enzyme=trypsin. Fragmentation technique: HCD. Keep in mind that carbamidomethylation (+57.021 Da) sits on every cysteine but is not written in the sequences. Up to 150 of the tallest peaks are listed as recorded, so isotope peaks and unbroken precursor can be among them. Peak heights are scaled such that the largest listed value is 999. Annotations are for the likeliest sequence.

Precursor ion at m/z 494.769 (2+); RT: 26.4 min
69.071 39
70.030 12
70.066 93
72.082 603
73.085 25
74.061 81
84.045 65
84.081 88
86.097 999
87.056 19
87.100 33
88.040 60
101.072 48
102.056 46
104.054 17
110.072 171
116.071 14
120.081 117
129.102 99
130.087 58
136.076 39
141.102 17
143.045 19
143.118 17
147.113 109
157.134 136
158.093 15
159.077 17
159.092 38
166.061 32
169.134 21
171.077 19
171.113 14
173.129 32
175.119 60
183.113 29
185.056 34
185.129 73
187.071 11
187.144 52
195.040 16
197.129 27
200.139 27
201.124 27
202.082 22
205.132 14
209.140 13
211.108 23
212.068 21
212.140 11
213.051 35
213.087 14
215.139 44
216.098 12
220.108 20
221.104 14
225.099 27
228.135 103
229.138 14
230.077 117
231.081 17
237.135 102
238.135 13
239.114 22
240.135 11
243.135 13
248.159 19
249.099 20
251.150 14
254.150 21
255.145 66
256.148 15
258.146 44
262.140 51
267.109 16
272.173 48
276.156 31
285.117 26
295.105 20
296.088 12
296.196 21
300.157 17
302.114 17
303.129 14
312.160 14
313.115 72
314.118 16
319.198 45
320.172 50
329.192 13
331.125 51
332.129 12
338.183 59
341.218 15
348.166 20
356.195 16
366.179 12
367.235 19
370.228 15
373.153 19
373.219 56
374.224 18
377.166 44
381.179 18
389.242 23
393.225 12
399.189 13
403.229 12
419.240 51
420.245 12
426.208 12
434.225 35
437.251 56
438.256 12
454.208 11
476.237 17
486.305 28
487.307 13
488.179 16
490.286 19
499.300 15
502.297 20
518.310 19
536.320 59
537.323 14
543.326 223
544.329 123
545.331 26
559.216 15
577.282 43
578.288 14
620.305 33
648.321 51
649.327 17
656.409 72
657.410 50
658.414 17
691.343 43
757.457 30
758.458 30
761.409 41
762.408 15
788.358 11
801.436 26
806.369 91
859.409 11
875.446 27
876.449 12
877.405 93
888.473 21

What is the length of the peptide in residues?
9 residues long.

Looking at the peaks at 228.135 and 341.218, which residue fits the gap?
Subtraction gives 113.083, which matches the residue mass of leucine or isoleucine (L/I) (113.084).

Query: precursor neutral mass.
Using (m/z − 1.00728) × 2, the mass is 987.523 Da.

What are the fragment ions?
m/z 147.113: y1 +K
m/z 262.140: y2 +D
m/z 377.166: y3 +D
m/z 476.237: y4 +V
m/z 577.282: y5 +T
m/z 648.321: y6 +A
m/z 761.409: y7 +L
m/z 875.446: y8 +N
m/z 228.135: b2 +IN
m/z 341.218: b3 +L
m/z 129.102: y1-H2O
m/z 130.087: y1-NH3
m/z 211.108: b2-NH3
m/z 200.139: a2
m/z 72.082: imm V
m/z 74.061: imm T
m/z 84.081: imm K-NH3
m/z 86.097: imm L/I
m/z 87.056: imm N
m/z 88.040: imm D
m/z 73.085: imm V iso1
m/z 87.100: imm L/I iso1
m/z 229.138: b2 iso1
m/z 578.288: y5 iso1
m/z 649.327: y6 iso1
m/z 762.408: y7 iso1
m/z 876.449: y8 iso1

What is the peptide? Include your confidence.
INLATVDDK
How sure: 99%

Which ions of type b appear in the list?
b2 and b3.

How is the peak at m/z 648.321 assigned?
You are looking at y6 at m/z 648.321, which corresponds to the last 6 residues (ATVDDK), charge 1+.

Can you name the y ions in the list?
y1, y2, y3, y4, y5, y6, y7 and y8.

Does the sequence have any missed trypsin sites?
It has none.